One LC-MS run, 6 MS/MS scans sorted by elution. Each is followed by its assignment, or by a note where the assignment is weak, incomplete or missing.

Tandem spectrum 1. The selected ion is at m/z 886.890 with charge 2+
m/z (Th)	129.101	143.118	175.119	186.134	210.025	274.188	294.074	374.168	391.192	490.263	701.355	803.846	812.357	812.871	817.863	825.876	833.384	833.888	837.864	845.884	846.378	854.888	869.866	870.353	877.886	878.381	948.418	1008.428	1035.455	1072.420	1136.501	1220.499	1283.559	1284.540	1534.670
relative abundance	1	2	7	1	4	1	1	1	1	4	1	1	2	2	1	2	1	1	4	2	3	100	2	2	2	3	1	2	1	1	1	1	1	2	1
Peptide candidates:
  (cam)-RM(ox)EFTSSC(cam)PNVSER	fair
Assignments:
175.119	y1
186.134	a1
374.168	y3-NH3
391.192	y3
490.263	y4
701.355	y6
854.888	precursor-CH4SO^2
877.886	precursor-H2O^2
878.381	precursor-NH3^2
948.418	y8
1035.455	y9
1072.420	b8
1136.501	y10
1283.559	y11

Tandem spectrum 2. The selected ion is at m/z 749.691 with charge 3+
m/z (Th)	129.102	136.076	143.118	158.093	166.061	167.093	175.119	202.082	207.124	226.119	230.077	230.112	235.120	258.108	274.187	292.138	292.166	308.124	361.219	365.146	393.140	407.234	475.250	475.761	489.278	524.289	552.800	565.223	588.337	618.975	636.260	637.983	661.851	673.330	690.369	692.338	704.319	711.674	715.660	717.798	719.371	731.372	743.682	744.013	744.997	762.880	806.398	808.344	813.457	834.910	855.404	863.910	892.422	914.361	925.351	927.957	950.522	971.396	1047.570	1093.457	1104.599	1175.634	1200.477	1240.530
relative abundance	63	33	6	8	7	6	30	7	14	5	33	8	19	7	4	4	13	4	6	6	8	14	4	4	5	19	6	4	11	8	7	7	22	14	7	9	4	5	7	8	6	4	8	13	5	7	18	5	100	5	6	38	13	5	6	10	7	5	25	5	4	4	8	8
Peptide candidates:
  (cam)-GDYKDSSDFGAPHPQVQSVR	tentative
  GD(cam)YKDSSDFGAPHPQVQSVR	speculative
The peaks do not settle the modification site.
Assignments for the leading candidate:
136.076	Imm-Y
158.093	y1-NH3
175.119	y1
202.082	a2
207.124	int. PH-CO
226.119	int. PQ
230.077	b2
235.120	int. PH
274.187	y2
292.166	int. YK
361.219	y3
365.146	a3
393.140	b3
407.234	y7^2
475.761	y8^2
489.278	y4
524.289	y9^2
565.223	b10^2
618.975	y17^3
636.260	b5
661.851	y12^2
673.330	y18^3
711.674	y19^3
717.798	b13^2
719.371	y13^2
743.682	precursor-H2O^3
744.013	precursor-NH3^3
762.880	y14^2
806.398	y15^2
813.457	y7
855.404	y16-NH3^2
863.910	y16^2
925.351	b8
927.957	y17^2
950.522	y8
1047.570	y9
1175.634	y11
1200.477	b11

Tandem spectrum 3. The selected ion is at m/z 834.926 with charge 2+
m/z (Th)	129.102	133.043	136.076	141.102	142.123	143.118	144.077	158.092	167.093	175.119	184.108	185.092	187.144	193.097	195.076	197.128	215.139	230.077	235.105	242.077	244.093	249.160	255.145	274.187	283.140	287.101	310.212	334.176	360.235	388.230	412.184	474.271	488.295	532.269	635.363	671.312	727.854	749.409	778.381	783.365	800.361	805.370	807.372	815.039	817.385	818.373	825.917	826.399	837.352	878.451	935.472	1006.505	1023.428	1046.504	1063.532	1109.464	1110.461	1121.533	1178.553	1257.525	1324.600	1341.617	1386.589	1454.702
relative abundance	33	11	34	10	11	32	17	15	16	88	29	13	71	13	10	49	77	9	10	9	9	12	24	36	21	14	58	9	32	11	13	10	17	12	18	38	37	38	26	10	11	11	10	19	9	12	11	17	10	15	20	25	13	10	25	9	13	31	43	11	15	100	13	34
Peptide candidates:
  ITIYDQE(cam)NFQGKR	fair
Assignments:
136.076	Imm-Y
158.092	y1-NH3
175.119	y1
187.144	a2
197.128	b2-H2O
215.139	b2
244.093	int. DQ
310.212	b3-H2O
360.235	y3
488.295	y4
532.269	y8^2
635.363	y5
671.312	y10^2
727.854	y11^2
749.409	y6
778.381	y12^2
825.917	precursor-H2O^2
826.399	precursor-NH3^2
935.472	y7
1046.504	y8-NH3
1063.532	y8
1178.553	y9
1324.600	y10-NH3
1341.617	y10
1454.702	y11

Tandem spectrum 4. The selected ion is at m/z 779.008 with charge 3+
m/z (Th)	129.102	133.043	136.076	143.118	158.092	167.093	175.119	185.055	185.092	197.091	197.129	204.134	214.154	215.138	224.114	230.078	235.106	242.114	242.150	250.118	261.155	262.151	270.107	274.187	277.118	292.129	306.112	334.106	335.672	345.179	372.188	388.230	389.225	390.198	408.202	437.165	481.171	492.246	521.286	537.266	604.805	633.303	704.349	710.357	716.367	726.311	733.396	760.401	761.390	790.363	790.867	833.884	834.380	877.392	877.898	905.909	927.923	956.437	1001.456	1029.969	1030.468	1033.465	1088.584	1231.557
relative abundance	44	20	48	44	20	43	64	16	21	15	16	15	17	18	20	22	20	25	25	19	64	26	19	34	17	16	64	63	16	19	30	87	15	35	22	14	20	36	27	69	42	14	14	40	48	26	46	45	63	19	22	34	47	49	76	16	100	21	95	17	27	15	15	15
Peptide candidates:
  (cam)-M(ox)EFTSSC(cam)PNVSERSFDNVR	tentative
  M(ox)E(cam)FTSSC(cam)PNVSERSFDNVR	speculative
The peaks do not settle the modification site.
Assignments for the leading candidate:
133.043	Imm-C(cam)
158.092	y1-NH3
175.119	y1
270.107	b2-CH4SO
274.187	y2
306.112	a2
334.106	b2
388.230	y3
481.171	b3
604.805	y10^2
633.303	y5-NH3
710.357	y12^2
790.363	y13^2
790.867	y13^2 iso1
833.884	y14^2
834.380	y14^2 iso1
877.392	y15^2
877.898	y15^2 iso1
927.923	y16^2
1001.456	y17^2

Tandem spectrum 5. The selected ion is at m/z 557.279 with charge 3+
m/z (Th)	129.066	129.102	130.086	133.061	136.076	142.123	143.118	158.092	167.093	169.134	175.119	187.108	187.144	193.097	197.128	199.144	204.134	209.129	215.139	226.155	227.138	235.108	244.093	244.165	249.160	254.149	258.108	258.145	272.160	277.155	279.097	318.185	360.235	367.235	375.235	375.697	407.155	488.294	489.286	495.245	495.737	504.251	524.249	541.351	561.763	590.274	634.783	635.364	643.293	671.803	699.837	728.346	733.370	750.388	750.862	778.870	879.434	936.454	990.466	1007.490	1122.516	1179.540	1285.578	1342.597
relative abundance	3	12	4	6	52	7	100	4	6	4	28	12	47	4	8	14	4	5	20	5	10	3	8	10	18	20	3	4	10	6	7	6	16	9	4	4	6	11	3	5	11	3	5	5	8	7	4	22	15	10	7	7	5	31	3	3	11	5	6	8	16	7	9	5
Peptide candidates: unassigned

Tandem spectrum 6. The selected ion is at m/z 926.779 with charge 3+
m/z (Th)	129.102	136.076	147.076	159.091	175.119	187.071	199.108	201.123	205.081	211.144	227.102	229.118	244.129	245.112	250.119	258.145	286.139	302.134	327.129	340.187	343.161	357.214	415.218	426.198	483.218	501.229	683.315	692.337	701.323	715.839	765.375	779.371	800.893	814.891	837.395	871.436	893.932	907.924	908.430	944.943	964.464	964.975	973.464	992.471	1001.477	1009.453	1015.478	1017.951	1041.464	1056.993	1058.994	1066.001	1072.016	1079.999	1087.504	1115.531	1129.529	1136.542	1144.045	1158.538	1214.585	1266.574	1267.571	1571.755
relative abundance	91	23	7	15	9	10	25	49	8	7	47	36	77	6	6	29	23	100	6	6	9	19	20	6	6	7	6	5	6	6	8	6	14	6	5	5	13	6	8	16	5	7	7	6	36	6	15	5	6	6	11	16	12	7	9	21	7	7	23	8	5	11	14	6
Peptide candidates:
  KDLYANNVMSGGTTM(ox)YPGIADRMQK with an M+1 precursor	speculative
  KDLYANNVMSGGTTMYP(ox)GIADRMQK with an M+1 precursor	speculative
  KDLYANNVM(ox)SGGTTMYPGIADRMQK with an M+1 precursor	speculative
The peaks do not settle the modification site.
Assignments for the leading candidate:
129.102	y1-H2O
136.076	Imm-Y
227.102	b2-NH3
244.129	b2
258.145	y2-NH3
340.187	b3-NH3
357.214	b3
1015.478	b19^2
1129.529	y21^2
1136.542	b10
1267.571	y23^2

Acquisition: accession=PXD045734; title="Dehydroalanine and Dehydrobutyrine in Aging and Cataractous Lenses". Species sampled: Homo sapiens. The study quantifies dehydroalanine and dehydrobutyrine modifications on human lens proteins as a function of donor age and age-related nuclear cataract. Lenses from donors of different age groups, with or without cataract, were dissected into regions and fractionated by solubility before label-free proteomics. Sample details: material: lens fiber cells; extract: urea-insoluble fraction; lens region: inner nucleus. The protease here was trypsin. The mass spectrometer used was Q Exactive, with HCD as the fragmentation method.